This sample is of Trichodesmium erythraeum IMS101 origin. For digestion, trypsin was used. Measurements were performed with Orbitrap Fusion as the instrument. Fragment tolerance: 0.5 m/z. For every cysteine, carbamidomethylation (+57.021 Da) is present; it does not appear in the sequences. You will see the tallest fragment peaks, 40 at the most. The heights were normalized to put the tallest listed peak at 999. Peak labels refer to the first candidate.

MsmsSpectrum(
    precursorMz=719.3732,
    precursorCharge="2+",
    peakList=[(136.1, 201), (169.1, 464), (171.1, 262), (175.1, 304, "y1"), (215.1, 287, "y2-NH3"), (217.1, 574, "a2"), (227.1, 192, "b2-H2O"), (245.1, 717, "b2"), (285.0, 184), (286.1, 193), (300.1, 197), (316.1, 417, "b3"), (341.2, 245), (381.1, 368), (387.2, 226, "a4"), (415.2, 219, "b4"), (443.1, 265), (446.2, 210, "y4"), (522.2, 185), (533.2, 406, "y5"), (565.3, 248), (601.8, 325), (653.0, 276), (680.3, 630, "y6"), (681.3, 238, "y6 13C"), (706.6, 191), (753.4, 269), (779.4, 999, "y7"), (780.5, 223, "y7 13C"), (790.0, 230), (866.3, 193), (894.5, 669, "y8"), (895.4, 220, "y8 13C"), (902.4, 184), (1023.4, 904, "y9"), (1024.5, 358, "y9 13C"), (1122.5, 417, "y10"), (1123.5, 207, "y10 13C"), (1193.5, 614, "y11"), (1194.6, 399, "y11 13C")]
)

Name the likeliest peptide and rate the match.
1. LMAVEDVFSITGR	high